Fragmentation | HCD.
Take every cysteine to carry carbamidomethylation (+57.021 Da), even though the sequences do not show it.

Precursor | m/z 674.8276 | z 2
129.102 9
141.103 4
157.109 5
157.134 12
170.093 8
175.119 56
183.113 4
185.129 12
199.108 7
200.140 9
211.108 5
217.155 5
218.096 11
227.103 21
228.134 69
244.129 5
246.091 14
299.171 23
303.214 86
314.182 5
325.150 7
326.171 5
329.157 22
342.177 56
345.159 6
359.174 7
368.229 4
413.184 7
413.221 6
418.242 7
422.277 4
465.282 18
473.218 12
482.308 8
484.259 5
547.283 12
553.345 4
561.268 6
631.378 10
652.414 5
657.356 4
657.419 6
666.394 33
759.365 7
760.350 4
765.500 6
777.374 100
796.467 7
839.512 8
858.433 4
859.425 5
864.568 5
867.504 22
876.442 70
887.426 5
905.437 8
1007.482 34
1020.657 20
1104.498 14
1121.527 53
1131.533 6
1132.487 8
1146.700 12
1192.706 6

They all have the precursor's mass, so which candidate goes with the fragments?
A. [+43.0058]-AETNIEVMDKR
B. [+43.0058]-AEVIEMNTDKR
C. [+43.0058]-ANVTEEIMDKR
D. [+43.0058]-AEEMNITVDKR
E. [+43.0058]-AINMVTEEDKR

Pick E, [+43.0058]-AINMVTEEDKR.

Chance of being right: 99%
Assignments: 175.119 (y1), 303.214 (y2), 418.242 (y3), 547.283 (y4), 777.374 (y6), 876.442 (y7), 1007.482 (y8), 1121.527 (y9), 561.268 (y9 2+), 228.134 (b2), 342.177 (b3), 473.218 (b4), 157.109 (y1-H2O), 759.365 (y6-H2O), 760.350 (y6-NH3), 858.433 (y7-H2O), 1104.498 (y9-NH3), 325.150 (b3-NH3), 200.140 (a2), 314.182 (a3), 218.096 (int(NM-CO)), 244.129 (int(DK)), 246.091 (int(NM)), 345.159 (int(NMV)), 359.174 (int(INM))